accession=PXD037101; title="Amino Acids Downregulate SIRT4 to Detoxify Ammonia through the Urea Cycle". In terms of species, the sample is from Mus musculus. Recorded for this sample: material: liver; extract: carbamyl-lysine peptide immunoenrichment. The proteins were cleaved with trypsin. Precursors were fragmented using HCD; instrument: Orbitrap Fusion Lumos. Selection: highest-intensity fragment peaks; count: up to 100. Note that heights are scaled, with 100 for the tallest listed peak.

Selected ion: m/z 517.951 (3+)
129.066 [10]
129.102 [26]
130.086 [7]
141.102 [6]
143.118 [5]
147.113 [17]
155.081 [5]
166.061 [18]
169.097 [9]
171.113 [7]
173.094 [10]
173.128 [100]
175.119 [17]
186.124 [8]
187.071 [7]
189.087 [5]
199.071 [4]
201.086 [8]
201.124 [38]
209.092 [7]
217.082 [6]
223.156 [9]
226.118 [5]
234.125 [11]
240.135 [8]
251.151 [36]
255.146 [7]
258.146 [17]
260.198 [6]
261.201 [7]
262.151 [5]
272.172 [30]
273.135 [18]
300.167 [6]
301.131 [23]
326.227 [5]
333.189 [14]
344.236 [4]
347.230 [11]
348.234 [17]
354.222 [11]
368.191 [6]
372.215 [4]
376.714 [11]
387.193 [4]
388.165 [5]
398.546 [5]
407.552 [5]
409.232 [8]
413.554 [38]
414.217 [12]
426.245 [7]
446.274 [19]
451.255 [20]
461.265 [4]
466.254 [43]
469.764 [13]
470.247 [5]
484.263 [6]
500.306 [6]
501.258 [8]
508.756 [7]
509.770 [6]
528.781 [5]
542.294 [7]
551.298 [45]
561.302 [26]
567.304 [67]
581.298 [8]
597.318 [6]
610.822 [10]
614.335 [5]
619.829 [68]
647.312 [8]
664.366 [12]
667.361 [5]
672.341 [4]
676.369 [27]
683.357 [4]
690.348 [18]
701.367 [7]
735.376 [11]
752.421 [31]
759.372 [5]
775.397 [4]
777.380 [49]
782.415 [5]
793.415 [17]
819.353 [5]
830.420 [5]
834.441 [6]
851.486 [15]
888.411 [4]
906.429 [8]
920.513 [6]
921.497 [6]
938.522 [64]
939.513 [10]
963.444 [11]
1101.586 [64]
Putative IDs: {"TVIHYSVK(cam)TGHPR": 0.90}
Modifications: carbamidomethylation on K8; Share of listed intensity explained: 58%; Bond coverage: 11 of 12; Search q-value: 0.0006; Protein match: Cysteine sulfinic acid decarboxylase (Csad, Q9DBE0); Residues: 76-88; Protein's organism: Mus musculus
Interpreted peaks: 173.13 -> a2 | 175.12 -> y1 | 201.12 -> b2 | 223.16 -> internal-IH-28 | 251.15 -> internal-IH | 255.15 -> y2-17 | 272.17 -> y2 | 273.14 -> internal-HY-28 | 301.13 -> internal-HY | 376.71 -> y6^2 | 388.17 -> internal-HYS | 409.23 -> y3 | 413.55 -> y10^3 | 414.22 -> internal-IHY | 426.25 -> y7^2 | 466.25 -> y4 | 469.76 -> y8^2 | 542.29 -> y9-18^2 | 551.30 -> y9^2 | 567.30 -> y5 | 610.82 -> y10-18^2 | 614.34 -> b5 | 619.83 -> y10^2 | 667.36 -> y11-18^2 | 676.37 -> y11^2 | 683.36 -> b6-18 | 701.37 -> b6 | 752.42 -> y6 | 782.42 -> b7-18 | 851.49 -> y7 | 920.51 -> y8-18 | 921.50 -> y8-17 | 938.52 -> y8 | 1101.59 -> y9